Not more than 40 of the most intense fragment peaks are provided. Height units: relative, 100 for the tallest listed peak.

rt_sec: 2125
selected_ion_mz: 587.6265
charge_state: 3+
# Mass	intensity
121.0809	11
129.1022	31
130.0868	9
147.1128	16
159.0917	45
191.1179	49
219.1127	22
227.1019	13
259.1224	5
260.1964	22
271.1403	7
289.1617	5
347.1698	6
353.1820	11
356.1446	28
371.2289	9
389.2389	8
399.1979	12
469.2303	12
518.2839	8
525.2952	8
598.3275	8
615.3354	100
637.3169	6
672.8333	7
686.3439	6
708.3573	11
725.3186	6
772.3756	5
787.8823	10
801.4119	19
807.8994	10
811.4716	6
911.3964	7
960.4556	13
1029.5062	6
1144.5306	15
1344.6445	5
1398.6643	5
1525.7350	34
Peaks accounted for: 615.3354: y5; 191.1179: a2; 159.0917: immonium W; 1525.7350: y13-NH3; 129.1022: y1-H2O; 356.1446: int PEE; 219.1127: b2; 260.1964: y2; 801.4119: y6; 147.1128: y1; 1144.5306: y9; 227.1019: int PE; 960.4556: b9; 469.2303: int PEEL; 371.2289: y3-H2O; 130.0868: y1-NH3; 518.2839: y4; 389.2389: y3; 271.1403: int AQA; 347.1698: b3; 1029.5062: y8
Shortlist:
1. FAQAAKDNNWPEELK (very strong)
PTMs: none; Precursor error: +2.7 ppm; Protein match: Aconitate hydratase, mitochondrial (SMACR_03518, A0A8S9A201); Taxon: Sordaria macrospora

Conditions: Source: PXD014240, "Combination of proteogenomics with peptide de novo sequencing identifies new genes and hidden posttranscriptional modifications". The sample is from Sordaria macrospora. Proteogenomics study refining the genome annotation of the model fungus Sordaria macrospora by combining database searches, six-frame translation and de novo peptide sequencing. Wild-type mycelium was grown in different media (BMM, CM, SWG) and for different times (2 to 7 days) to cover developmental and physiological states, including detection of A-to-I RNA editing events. Conditions of this sample: strain: R19027 (wild type); genotype: wild type; genome: PRJNA391581; material: mycelium; time: 7 days; medium: BMM liquid medium; method: trypsin digestion, pH 8. Digested with trypsin.